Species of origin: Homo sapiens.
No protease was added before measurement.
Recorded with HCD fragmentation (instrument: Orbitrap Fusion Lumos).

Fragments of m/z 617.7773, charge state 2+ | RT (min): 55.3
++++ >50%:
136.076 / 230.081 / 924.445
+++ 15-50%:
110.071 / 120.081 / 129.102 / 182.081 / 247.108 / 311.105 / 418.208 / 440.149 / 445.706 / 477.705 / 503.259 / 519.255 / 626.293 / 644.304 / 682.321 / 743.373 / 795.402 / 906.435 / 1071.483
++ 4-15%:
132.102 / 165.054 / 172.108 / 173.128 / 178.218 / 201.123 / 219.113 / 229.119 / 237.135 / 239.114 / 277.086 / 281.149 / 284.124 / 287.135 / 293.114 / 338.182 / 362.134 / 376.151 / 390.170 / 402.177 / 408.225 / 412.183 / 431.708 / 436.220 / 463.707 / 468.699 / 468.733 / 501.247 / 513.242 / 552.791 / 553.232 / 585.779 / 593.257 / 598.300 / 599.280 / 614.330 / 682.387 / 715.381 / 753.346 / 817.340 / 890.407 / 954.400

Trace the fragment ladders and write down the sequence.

For precursor m/z 617.7773 and charge 2+: neutral mass 1233.540 Da.

The y-ion series, read from the C-terminus, with a start of 19.018 (water plus a proton):
y1 182.081: +163.063 = Y
y2 281.149: +99.068 = V
y3 418.208: +137.059 = H
y4 519.255: +101.047 = T
y5 682.321: +163.066 = Y
y6 795.402: +113.081 = L/I
y7 924.445: +129.043 = E
y8 1071.483: +147.038 = M(+15.99)
Subtracting the last y ion from MH+: 163.06 = Y

b ladder as read from the N-terminus, with a proton (1.007) as the base:
b2 311.105: +310.098 = a gap, perhaps M(+15.99) + Y
b3 440.149: +129.044 = E
b4 553.232: +113.083 = L/I
b6 817.340: +264.108 = a gap, perhaps T + Y
b7 954.400: +137.060 = H
Gap from the last b ion to MH+ - H2O: 262.14 = a gap, perhaps V + Y

The match is the peptide YM[Oxidation]ELYTHVY. Its calculated mass is 1233.538 Da. The steps do not tell L from I, so the letters chosen there are not shown by the ladders.

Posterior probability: 99%
Annotation: 110.071 -> imm H | 136.076 -> imm Y | 182.081 -> y1 | 237.135 -> int(HV) | 239.114 -> int(TH) | 247.108 -> b2-CH4SO | 277.086 -> int(M[Oxidation]E) | 281.149 -> y2 | 311.105 -> b2 | 338.182 -> int(THV) | 376.151 -> b3-CH4SO | 390.170 -> int(M[Oxidation]EL) | 402.177 -> int(YTH) | 418.208 -> y3 | 440.149 -> b3 | 468.699 -> b7-H2O++ | 477.705 -> b7++ | 501.247 -> y4-H2O | 519.255 -> y4 | 553.232 -> b4 | 585.779 -> parent-CH4SO++ | 682.321 -> y5 | 753.346 -> b6-CH4SO | 795.402 -> y6 | 817.340 -> b6 | 890.407 -> b7-CH4SO | 906.435 -> y7-H2O | 924.445 -> y7 | 954.400 -> b7 | 1071.483 -> y8